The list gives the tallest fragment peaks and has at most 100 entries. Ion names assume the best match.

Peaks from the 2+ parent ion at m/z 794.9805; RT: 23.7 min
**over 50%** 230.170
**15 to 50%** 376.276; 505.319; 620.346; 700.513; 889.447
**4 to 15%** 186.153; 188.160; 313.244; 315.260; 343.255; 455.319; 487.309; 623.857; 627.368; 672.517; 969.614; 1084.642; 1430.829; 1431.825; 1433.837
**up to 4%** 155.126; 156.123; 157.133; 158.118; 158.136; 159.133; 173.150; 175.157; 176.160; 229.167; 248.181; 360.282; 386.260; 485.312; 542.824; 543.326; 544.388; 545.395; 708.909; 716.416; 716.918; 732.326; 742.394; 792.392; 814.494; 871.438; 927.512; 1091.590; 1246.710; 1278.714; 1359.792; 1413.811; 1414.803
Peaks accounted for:
| m/z | ion |
|---|---|
| 376.276 | y1 |
| 505.319 | y2 |
| 620.346 | y3 |
| 792.392 | y5 |
| 889.447 | y6 |
| 1246.710 | y7 |
| 623.857 | y7 2+ |
| 343.255 | b1 |
| 700.513 | b2 |
| 969.614 | b5 |
| 485.312 | b5 2+ |
| 1084.642 | b6 |
| 542.824 | b6 2+ |
| 487.309 | y2-H2O |
| 871.438 | y6-H2O |
| 315.260 | a1 |
| 672.517 | a2 |
| 455.319 | int(K[TMT6plex]P) |
| 627.368 | int(K[TMT6plex]PGD) |
| 230.170 | intact tag |
| 543.326 | b6 2+ iso1 |
Proposed peptide: [TMT6plex]-IK[TMT6plex]PGDDEK[TMT6plex]
Confidence in the match: confident, 99%
Competing matches: n/a
Molecular formula: C62[13C]12H124N13[15N]3O21
Monoisotopic mass: 1587.9441 Da
Precursor error: +1.5 ppm
Cleavages seen: 6 of 7
Protein: Titin (Ttn, A2ASS6)
Residues: 33518-33525
Taxon: Mus musculus

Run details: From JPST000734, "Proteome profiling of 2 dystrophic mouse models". The sample material stems from Mus musculus. Conditions of this sample: strain: C57BL/6 background; material: tibialis anterior muscle; health: mixed: healthy and Duchenne muscular dystrophy models; time: 80 weeks of age; multiplexed genotypes: wild type, mdx, mdx52 (3 mice each); fraction: IEF fraction 62. The peptides come from proteins digested with trypsin. Instrument used: Q Exactive. Fragmentation used: HCD.